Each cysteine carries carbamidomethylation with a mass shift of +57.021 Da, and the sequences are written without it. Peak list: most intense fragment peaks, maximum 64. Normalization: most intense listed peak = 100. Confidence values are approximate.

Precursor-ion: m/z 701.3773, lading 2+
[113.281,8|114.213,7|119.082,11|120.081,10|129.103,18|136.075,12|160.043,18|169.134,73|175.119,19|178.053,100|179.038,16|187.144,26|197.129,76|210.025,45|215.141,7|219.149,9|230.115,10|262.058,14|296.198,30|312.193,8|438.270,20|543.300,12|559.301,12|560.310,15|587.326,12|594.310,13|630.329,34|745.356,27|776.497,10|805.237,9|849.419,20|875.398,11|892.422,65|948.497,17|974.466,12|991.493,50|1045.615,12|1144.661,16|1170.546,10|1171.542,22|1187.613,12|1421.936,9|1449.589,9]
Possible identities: {"TLPVVFDSPR[Deamidated]NR": "99%"}
Mods: citrullination on R10; Molecular formula: C62H100N18O19; Precursor error: -0.8 ppm; Organism: Homo sapiens; Measured neutral mass: 1400.740 Da; Stretches of unproven order: T1-L2, P9-N11
What each peak is: 120.081 = F immonium | 175.119 = y(1) | 187.144 = a(2) | 197.129 = b(2)-H2O | 215.141 = b(2) | 296.198 = internal-PVV | 312.193 = b(3) | 543.300 = y(4) | 594.310 = y(10)(2+) | 630.329 = y(5) | 745.356 = y(6) | 875.398 = y(7)-NH3 | 892.422 = y(7) | 974.466 = y(8)-NH3 | 991.493 = y(8) | 1187.613 = y(10)

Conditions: Proteins were proteolysed with trypsin. Data were collected with HCD fragmentation on Q Exactive.